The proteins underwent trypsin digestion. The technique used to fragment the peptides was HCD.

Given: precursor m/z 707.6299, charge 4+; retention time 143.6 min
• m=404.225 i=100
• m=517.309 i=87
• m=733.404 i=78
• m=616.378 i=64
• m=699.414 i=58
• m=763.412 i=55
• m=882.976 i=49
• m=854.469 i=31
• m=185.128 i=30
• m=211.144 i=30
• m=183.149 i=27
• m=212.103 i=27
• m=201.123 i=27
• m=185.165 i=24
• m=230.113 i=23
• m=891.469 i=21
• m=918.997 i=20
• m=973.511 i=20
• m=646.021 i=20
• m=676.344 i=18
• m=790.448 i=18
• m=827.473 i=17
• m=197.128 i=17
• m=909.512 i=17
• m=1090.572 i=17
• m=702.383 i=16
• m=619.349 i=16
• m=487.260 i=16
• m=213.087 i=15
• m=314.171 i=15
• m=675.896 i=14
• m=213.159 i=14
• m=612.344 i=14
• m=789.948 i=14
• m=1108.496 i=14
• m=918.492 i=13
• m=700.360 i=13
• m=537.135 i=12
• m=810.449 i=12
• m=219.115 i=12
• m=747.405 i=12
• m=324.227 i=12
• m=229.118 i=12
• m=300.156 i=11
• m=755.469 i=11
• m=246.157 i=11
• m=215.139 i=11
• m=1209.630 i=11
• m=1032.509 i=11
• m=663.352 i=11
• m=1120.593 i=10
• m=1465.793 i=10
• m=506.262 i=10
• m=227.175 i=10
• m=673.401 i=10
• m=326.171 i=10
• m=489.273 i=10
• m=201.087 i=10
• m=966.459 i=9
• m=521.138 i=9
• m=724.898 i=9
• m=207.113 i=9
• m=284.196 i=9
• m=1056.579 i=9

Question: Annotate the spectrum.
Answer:
- 246.157: y_2
- 404.225: y_4
- 517.309: y_5
- 616.378: y_6
- 763.412: y_7
- 891.469: y_8
- 185.128: b_2
- 314.171: b_3
- 619.349: b_11^2
- 675.896: b_12^2
- 1465.793: b_13
- 733.404: b_13^2
- 489.273: b_13^3
- 789.948: b_14^2
- 854.469: b_15^2
- 882.976: b_16^2
- 918.492: b_17^2
- 699.414: y_7-64
- 827.473: y_8-64
- 1056.579: y_11-64
- 724.898: b_13-17^2
- 185.165: internal VI-28
- 201.087: internal AE
- 201.123: internal SI
- 212.103: internal TQ-18
- 213.087: internal PD
- 213.159: internal VI
- 229.118: internal DL
- 230.113: internal TQ
- 300.156: internal LEG
- 326.171: internal PDL
- 790.448: b_14^2 13C
- 918.997: b_17^2 13C

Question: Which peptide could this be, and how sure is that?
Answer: IAELKRPDLNSIDLEGATQM[Oxidation]VIGTAR (confidence 0.99)

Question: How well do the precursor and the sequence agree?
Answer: With a calculated m/z of 707.6300, the error comes to -0.2 ppm.

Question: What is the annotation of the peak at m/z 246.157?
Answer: m/z 246.157 = y_2; the last 2 residues (AR), charge 1+.

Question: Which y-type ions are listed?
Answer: y2, y4, y5, y6, y7 and y8.

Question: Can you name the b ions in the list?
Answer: b2, b3, b11, b12, b13, b14, b15, b16 and b17.